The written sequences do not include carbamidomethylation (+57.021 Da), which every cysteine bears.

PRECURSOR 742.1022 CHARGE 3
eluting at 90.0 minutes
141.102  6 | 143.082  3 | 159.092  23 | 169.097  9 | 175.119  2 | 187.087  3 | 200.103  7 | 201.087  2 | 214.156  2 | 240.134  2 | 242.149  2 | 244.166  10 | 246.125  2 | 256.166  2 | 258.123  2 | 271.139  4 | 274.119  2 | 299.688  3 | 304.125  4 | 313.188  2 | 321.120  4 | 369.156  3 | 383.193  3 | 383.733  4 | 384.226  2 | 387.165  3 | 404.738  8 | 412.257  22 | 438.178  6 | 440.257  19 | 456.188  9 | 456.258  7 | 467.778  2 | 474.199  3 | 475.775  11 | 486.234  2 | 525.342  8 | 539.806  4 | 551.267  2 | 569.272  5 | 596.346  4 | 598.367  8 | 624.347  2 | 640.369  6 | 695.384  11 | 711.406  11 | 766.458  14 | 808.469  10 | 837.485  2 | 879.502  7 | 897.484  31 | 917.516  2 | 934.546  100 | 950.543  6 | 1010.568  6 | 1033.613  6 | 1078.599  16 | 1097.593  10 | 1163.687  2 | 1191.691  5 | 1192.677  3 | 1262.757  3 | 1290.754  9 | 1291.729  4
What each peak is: y1 175.119, y6 598.367, y6^2 299.688, y8 766.458, y8^2 383.733, y10 934.546, y10^2 467.778, y11 1033.613, b4 456.258, b6 624.347, b7 695.384, b8 808.469, b8^2 404.738, b9 879.502, b9^2 440.257, b10 950.543, b10^2 475.775, b11 1078.599, b11^2 539.806, b12 1191.691, b12^2 596.346, b13 1290.754, y10-NH3 917.516, a12 1163.687, a13 1262.757, int PA-CO 141.102, int AA 143.082, int PA 169.097, int AQ 200.103, int QL-CO 214.156, int PAA 240.134, int QL 242.149, int AAL 256.166, int AAQ 271.139, int AQL 313.188, int LAAQ 384.226, int AQLV 412.257
Assignment: ARLDPAALAAQLVPAPAPAAALR (prob. 0.99)
Error: -0.2 ppm | Explained intensity: 66% | Bonds covered: 12 of 22 | Source protein: Proprotein convertase subtilisin/kexin type 1 inhibitor (PCSK1N, F6Q794) | Neutral mass: 2223.285 Da

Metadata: Taxonomy: Bos taurus. Conditions of this sample: material: anterior pituitary; treatment: high plane of nutrition; time: 21 weeks of age. The enzyme used for digestion was trypsin. MS/MS on Q Exactive HF, fragmentation by HCD.